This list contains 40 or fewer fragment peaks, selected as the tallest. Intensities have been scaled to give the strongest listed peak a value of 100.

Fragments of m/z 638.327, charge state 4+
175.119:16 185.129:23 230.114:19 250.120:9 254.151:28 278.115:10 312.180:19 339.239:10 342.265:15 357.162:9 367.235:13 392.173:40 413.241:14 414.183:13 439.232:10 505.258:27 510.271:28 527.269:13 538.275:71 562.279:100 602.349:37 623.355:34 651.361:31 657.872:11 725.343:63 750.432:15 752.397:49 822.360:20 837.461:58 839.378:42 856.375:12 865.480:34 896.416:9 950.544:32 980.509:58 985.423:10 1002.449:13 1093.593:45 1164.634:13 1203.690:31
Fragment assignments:
175.119: y1
312.180: y2
538.275: y4
651.361: y5
750.432: y6
837.461: y7
950.544: y8
1203.690: y11
602.349: y11 2+
856.375: b8-H2O
254.151: int PGV
367.235: int PGVI
Candidate peptides: {"LTQEEADSLMTQPGVISVLPEHR": 0.90}
Modified residues: none
Calculated monoisotopic mass: 2549.2796 Da
Intensity explained: 33%
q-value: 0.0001
Precursor neutral mass: 2549.279 Da
Residues whose order the peaks leave open: L1-Q12, P13-V15, P20-E21
Likely interfering peptide: GPMQLSWNYNYGLC[+57.0215]GR [z=3] - y3 392.173, b4 414.183, y4 505.258, b5 527.269, y5 562.279, y6 725.343, y8 1002.449

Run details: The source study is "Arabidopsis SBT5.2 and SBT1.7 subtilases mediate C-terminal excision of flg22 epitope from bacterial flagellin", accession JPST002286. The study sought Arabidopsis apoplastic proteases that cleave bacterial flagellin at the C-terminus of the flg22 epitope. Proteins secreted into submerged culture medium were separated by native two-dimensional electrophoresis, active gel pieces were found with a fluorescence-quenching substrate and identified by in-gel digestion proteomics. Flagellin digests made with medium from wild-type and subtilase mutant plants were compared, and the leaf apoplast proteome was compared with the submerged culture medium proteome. The sample: organism: Arabidopsis thaliana; strain: Columbia; material: submerged culture medium; genotype: wild type; medium: B5 liquid medium with 1% sucrose; extract: Lys-C/trypsin digest. Protease: trypsin. Note that the data were acquired on Q Exactive with HCD fragmentation.